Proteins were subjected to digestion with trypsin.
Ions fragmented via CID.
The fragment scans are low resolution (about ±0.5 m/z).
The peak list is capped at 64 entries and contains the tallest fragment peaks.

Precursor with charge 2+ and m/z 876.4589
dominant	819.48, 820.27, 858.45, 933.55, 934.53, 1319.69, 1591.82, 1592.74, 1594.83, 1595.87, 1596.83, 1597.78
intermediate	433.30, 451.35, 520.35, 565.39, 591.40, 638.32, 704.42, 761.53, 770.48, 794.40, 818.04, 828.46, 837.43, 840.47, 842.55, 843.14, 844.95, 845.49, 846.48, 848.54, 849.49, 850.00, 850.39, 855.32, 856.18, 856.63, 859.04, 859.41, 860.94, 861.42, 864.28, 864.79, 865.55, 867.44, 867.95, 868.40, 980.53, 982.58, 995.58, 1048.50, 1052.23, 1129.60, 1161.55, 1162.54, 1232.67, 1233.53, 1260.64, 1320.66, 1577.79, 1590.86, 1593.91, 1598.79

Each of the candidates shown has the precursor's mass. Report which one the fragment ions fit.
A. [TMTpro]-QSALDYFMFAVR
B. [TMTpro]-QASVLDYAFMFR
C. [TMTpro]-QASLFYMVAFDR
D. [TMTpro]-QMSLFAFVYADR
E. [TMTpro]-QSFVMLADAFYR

The peptide is [TMTpro]-QSALDYFMFAVR (A). Matched b and y ions by option: 15 for A, 5 for B, 8 for C, 6 for D and 6 for E.

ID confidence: 99%
Marked peaks: 770.48 (y6), 933.55 (y7), 1048.50 (y8), 1161.55 (y9), 1232.67 (y10), 1319.69 (y11), 433.30 (b1), 520.35 (b2), 591.40 (b3), 704.42 (b4), 819.48 (b5), 982.58 (b6), 1129.60 (b7), 1260.64 (b8), 1577.79 (b11), 867.44 (parent-18(2+)), 934.53 (y7+i), 1162.54 (y9+i), 1233.53 (y10+i), 1320.66 (y11+i)